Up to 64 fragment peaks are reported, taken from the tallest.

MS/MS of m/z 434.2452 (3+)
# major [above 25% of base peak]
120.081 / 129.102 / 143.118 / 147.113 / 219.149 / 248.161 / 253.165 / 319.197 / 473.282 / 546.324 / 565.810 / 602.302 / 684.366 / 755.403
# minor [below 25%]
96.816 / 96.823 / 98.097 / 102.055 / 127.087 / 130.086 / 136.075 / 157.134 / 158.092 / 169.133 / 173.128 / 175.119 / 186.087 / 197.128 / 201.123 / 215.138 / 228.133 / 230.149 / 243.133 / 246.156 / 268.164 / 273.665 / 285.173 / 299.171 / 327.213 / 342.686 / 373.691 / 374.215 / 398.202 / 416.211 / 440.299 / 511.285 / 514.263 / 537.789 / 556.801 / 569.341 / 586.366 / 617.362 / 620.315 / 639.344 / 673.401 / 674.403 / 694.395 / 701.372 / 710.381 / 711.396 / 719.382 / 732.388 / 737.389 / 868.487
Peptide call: [+57.0215]-LRLEDAINATK
Confidence: moderate, 80%
Also possible: [+57.0215]-LRIEDALNATK, very low, 5%
Measured neutral mass: 1299.714 Da
Ions assigned for the first candidate: immonium E (102.055); y1-H2O (129.102); y1-NH3 (130.086); a1 (143.118); y1 (147.113); int. NA-CO (158.092); int. NA (186.087); int. LE-CO (215.138); int. IN (228.133); y2-H2O (230.149); int. LE (243.133); y2 (248.161); y5++ (273.665); b4++ (285.173); int. AIN (299.171); y3 (319.197); b2 (327.213); b5++ (342.686); y4-NH3 (416.211); b3 (440.299); int. RLED (514.263); y5 (546.324); y10-H2O++ (556.801); y10++ (565.810); b4 (569.341); y6 (617.362); b5 (684.366); y7 (732.388); b6-H2O (737.389); b6 (755.403); b7 (868.487)

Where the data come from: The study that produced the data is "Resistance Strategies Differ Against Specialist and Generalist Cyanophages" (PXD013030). Sample details: organism: Synechococcus; treatment: cyanophage infection. Digest: trypsin. Mass spectrometer Q Exactive, fragmentation HCD.